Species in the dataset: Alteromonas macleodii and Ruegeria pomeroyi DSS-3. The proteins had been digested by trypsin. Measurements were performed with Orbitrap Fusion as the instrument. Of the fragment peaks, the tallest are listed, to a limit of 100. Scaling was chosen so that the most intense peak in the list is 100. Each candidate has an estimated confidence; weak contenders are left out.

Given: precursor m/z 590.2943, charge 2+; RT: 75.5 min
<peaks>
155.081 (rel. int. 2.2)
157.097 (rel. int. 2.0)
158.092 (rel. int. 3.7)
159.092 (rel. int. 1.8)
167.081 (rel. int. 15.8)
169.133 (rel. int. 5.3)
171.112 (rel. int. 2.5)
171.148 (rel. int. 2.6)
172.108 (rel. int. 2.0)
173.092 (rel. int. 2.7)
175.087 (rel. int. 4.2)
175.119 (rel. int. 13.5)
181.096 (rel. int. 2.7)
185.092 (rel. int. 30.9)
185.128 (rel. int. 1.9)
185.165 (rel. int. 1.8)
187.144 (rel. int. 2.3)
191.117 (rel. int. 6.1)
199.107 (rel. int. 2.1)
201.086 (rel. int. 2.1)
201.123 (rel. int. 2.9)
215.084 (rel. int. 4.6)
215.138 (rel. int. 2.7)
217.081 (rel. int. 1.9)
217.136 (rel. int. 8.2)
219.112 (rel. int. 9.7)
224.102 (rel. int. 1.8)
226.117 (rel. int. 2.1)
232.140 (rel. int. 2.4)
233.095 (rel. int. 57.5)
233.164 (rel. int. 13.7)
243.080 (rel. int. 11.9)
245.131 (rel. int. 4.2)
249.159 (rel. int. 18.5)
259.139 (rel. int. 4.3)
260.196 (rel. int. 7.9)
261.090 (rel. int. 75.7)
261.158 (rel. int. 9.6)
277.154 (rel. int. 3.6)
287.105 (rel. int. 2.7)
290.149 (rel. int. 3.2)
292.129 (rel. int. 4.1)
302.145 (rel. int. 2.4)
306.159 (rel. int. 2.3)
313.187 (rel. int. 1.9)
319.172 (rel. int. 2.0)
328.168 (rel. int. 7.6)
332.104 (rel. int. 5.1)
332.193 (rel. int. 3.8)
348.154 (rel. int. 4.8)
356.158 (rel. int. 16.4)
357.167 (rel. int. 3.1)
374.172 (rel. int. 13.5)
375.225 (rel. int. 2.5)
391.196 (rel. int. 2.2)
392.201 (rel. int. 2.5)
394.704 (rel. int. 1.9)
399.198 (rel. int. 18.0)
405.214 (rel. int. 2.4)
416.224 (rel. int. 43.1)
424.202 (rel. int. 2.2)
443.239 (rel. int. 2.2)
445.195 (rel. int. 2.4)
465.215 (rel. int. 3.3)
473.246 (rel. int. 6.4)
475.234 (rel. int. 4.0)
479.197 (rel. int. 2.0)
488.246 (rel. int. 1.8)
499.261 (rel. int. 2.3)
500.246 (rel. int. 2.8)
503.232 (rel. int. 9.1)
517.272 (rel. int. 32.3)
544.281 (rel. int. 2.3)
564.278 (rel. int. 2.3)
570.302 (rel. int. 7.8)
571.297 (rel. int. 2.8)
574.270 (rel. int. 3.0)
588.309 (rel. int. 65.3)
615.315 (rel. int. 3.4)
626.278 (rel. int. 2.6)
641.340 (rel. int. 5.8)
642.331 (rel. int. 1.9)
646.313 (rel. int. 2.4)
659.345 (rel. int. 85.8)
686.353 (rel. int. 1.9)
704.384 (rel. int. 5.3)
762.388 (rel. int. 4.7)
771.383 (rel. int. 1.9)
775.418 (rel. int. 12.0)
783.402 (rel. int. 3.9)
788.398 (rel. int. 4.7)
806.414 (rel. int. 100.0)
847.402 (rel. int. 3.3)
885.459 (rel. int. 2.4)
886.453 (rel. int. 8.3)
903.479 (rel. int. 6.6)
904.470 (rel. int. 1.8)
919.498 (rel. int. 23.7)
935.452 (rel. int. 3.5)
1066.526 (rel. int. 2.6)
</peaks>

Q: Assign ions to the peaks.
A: y1 (175.119), y2 (232.140), y3 (319.172), y4 (416.224), y5 (517.272), y5^2 (259.139), y6 (588.309), y7 (659.345), y8 (806.414), y9 (919.498), b2 (261.090), b3 (374.172), y1-NH3 (158.092), y3-NH3 (302.145), y4-NH3 (399.198), y5-H2O (499.261), y5-NH3 (500.246), y6-H2O (570.302), y7-H2O (641.340), y8-H2O (788.398), y8-H2O^2 (394.704), b2-H2O (243.080), b4-H2O (503.232), b5-H2O (574.270), a2 (233.095), int. AT-H2O (155.081), int. PS-CO (157.097), int. PS-H2O (167.081), int. TP-CO (171.112), int. AT (173.092), int. TP-H2O (181.096), int. PS (185.092), int. FA-CO (191.117), int. TP (199.107), int. MI-CO (217.136), int. FA (219.112), int. IF-CO (233.164), int. MI (245.131), int. IF (261.158), int. FAA (290.149), int. IFA (332.193), int. FAAT (391.196), int. MIF (392.201)

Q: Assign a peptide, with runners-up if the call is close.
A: EMIFAATPSGR (prob. 0.99)